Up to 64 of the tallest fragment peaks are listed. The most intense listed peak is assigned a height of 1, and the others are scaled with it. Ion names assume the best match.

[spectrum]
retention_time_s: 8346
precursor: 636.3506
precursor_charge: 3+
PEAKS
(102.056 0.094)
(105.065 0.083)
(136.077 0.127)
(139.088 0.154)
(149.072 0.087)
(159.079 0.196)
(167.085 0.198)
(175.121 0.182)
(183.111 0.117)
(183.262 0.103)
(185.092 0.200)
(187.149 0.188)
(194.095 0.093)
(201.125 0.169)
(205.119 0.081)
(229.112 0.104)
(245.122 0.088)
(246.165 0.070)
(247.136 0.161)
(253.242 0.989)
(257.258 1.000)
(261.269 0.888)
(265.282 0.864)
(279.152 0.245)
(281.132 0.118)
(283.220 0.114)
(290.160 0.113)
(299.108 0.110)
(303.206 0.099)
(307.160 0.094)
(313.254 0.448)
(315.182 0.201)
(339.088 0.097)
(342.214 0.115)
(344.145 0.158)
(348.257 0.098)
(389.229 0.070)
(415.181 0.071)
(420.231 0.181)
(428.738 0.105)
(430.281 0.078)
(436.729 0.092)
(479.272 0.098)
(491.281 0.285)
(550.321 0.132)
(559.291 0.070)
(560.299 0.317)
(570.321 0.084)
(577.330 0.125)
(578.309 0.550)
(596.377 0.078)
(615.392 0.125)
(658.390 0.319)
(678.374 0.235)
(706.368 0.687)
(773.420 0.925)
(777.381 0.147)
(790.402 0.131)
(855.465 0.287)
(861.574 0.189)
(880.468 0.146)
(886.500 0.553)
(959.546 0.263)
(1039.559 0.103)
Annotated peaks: y1 +R (175.121) | y4 +ALA (430.281) | y6 +LD (658.390) | y7 +D (773.420) | y8 +L (886.500) | b2 +[+304.2071]-DA (491.281) | b3 +S (578.309) | b4 +Q (706.368) | y3-NH3 (342.214) | b3-H2O (560.299) | b5-NH3 (790.402) | a3 (550.321) | a4 (678.374) | internal-DLD (344.145) | internal-DLDA (415.181)
Best match: [+304.2071]-DASQTTLLDLDALAR
Estimated confidence: very strong
Alternatives: none
Mods: a TMTpro tag on the N-terminus
Elemental formula: C75[13C]7H140N20[15N]2O29
Theoretical neutral mass: 1906.0332 Da
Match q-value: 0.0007
Neutral mass: 1906.030 Da
Stretches of unproven order: D1-A2, T5-L7, L10-D11, A12-A14

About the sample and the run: The material is from Cricetulus griseus. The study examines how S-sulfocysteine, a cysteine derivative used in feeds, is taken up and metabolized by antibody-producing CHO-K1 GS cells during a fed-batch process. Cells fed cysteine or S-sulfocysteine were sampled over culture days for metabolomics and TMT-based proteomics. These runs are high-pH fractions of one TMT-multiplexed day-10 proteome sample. Experimental condition: run type: fraction series; strain: CHO-K1 GS; material: cells; extract: tryptic peptides, high pH reversed-phase fraction; fraction: fraction 2. Enzyme used for proteolysis: trypsin. For these measurements the instrument was timsTOF Pro.